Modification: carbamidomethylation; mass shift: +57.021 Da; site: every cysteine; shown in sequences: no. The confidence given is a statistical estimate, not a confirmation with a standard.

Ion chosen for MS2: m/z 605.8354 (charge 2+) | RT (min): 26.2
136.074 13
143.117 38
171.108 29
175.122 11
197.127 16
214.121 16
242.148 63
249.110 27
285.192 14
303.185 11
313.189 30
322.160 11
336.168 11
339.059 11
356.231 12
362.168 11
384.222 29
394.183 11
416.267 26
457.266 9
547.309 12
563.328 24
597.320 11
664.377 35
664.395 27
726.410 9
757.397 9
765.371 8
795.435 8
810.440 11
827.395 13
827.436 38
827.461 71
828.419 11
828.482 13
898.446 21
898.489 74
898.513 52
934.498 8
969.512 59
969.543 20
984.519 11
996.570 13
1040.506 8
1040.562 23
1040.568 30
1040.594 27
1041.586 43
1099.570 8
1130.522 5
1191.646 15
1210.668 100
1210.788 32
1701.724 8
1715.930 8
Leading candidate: AVAAAYTFLQR
Confidence: confident
Other candidates: none
Calculated monoisotopic mass: 1209.6506 Da | Backbone bonds with an ion: 8 of 10 | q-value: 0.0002 | Protein match: Endoplasmic reticulum protein SC65 (P3h4, Q8K2B0) | Location: 167-177 | Protein's organism: Mus musculus
Annotation: 136.074: Imm-Y, 143.117: a2, 175.122: y1, 242.148: b3, 285.192: a4, 313.189: b4, 356.231: a5, 384.222: b5, 416.267: y3, 563.328: y4, 597.320: prec-NH3++, 664.377: y5, 827.436: y6, 898.489: y7, 969.512: y8, 1040.562: y9

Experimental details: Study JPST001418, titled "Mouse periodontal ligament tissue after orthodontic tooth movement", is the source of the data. The material is from Mus musculus. Proteolysis: trypsin. Instrument for these spectra: TripleTOF 5600.